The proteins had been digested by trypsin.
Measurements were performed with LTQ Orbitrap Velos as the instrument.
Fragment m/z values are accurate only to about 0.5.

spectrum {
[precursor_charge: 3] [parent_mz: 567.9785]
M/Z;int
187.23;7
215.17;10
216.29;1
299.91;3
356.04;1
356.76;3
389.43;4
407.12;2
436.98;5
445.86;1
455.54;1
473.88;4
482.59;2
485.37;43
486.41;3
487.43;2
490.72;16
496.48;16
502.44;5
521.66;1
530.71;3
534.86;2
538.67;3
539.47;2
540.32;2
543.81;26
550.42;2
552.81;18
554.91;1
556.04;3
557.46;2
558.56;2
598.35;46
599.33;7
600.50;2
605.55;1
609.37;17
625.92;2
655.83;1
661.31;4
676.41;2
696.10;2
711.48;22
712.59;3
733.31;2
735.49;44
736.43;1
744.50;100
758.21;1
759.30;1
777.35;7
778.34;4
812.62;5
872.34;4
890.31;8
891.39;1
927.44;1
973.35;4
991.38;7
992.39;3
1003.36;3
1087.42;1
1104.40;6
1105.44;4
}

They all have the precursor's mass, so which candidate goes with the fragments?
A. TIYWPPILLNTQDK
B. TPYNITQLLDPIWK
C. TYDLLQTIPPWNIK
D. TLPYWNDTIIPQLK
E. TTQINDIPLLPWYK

D (TLPYWNDTIIPQLK). Count of matched b and y ions: 6 for A, 3 for B, 2 for C, 16 for D and 2 for E.

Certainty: 99%
Ion assignments: 485.37 -> y4 | 598.35 -> y5 +I | 299.91 -> y5++ | 711.48 -> y6 +I | 812.62 -> y7 +T | 744.50 -> y12++ | 215.17 -> b2 +TL | 661.31 -> b5 +PYW | 890.31 -> b7 +ND | 991.38 -> b8 +T | 496.48 -> b8++ | 1104.40 -> b9 +I | 552.81 -> b9++ | 609.37 -> b10++ +I | 735.49 -> y12-H2O++ | 872.34 -> b7-H2O | 973.35 -> b8-H2O | 543.81 -> b9-H2O++ | 187.23 -> a2 | 486.41 -> y4 M+1 | 599.33 -> y5 M+1 | 712.59 -> y6 M+1 | 891.39 -> b7 M+1 | 992.39 -> b8 M+1 | 1105.44 -> b9 M+1